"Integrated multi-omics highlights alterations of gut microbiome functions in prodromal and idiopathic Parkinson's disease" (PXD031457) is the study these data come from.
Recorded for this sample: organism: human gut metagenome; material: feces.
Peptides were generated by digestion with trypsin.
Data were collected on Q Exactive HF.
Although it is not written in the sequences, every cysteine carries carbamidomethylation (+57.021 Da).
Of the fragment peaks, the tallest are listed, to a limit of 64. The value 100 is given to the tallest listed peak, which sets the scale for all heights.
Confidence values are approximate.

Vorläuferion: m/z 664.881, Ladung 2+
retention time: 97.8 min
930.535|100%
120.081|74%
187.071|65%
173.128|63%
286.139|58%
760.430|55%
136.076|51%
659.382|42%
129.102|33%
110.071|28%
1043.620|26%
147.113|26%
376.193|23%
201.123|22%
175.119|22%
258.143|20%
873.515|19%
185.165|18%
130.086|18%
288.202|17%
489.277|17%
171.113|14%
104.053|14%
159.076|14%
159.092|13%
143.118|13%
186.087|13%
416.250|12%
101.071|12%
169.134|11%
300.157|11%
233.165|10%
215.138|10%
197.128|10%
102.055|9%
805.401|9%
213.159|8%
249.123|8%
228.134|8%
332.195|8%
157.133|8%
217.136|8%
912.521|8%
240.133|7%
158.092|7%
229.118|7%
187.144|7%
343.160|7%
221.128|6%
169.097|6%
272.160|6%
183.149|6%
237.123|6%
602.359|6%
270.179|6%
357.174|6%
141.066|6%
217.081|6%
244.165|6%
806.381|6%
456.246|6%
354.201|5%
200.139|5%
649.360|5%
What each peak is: 175.119 (y1 +R) | 376.193 (y4 +GSG) | 489.277 (y5 +L) | 602.359 (y6 +L) | 659.382 (y7 +G) | 760.430 (y8 +T) | 873.515 (y9 +L) | 930.535 (y10 +G) | 1043.620 (y11 +I) | 187.071 (b2 +GE) | 286.139 (b3 +V) | 456.246 (b5 +IG) | 158.092 (y1-NH3) | 912.521 (y10-H2O) | 159.076 (a2) | 258.143 (a3) | 143.118 (internal IG-CO) | 171.113 (internal IG) | 185.165 (internal VI-CO) | 187.144 (internal LT-CO) | 197.128 (internal LT-H2O) | 201.123 (internal EV-CO) | 213.159 (internal VI) | 215.138 (internal LT) | 229.118 (internal EV) | 270.179 (internal VIG) | 272.160 (internal GLT) | 102.055 (imm E)
Best match: GEVIGLTGLLGSGR 0.99
Elemental formula: C57H101N17O19; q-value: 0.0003; Precursor neutral mass: 1327.747 Da